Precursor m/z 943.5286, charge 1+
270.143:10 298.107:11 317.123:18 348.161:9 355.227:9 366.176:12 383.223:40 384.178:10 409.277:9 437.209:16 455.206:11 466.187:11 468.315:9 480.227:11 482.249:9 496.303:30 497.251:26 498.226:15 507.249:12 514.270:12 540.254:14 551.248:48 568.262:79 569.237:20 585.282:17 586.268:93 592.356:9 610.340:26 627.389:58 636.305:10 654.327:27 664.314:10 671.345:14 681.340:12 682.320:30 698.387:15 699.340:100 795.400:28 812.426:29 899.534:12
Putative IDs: {"MANPTALLL": 0.99}
Modifications: none; Precursor error: +0.5 ppm; Explained intensity: 61%; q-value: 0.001; Protein's organism: Homo sapiens; Measured neutral mass: 942.521 Da
Fragment assignments:
b7	699.34
b6	586.27
b6-H2O	568.26
y6	627.39
PTAL internal	383.22
b7-NH3	682.32
PTALL internal	496.30
b8	812.43
b8-NH3	795.40
b6-NH3	569.24
b3	317.12
a7	671.35
b7-H2O	681.34
PTA internal	270.14
ANPT internal	384.18

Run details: Sample: Homo sapiens. Sample conditions: material: pleural effusion cells; clinical group: epithelioid malignant pleural mesothelioma; extract: HLA class I peptides (W6/32 immunoprecipitation). No protease was added before measurement. Instrument used: Bruker Daltonics timsTOF series.